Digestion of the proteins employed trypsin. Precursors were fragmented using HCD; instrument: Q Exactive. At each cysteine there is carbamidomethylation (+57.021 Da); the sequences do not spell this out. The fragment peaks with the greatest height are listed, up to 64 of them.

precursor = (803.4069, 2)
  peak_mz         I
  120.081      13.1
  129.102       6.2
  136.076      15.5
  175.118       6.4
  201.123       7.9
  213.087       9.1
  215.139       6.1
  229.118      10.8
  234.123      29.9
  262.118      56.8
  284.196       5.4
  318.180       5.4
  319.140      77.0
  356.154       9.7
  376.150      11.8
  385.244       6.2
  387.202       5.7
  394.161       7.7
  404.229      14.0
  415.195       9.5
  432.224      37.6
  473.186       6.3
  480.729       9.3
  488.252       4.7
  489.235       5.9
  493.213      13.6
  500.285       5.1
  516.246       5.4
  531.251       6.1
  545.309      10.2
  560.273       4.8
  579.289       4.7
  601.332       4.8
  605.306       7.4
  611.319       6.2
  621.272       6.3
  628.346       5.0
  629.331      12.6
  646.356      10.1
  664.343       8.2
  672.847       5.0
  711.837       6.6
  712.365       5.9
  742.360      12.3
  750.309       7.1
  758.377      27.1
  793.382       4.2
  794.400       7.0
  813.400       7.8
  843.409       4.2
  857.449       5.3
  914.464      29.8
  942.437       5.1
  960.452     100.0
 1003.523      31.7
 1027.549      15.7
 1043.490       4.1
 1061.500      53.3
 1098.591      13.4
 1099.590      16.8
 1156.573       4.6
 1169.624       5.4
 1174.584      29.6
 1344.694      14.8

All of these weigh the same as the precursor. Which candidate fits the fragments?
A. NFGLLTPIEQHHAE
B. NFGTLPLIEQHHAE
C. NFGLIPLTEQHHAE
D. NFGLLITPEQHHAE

A
Totals of matched b and y ions: 16 for A, 8 for B, 13 for C and 13 for D.

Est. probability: 99%
Peak labels: 120.081 [immonium F], 215.139 [int LT], 234.123 [a2], 262.118 [b2], 284.196 [int GLL], 318.180 [int FGL], 319.140 [b3], 356.154 [y3], 385.244 [int GLLT], 404.229 [a4], 415.195 [b4-NH3], 432.224 [b4], 480.729 [y8++], 493.213 [y4], 531.251 [y9++], 545.309 [b5], 605.306 [int PIEQH], 621.272 [y5], 628.346 [b6-H2O], 629.331 [b6-NH3], 646.356 [b6], 672.847 [y12++], 742.360 [int PIEQHH], 750.309 [y6], 794.400 [precursor-H2O++], 942.437 [y8-H2O], 960.452 [y8], 1043.490 [y9-H2O], 1061.500 [y9], 1156.573 [y10-H2O], 1174.584 [y10], 1344.694 [y12]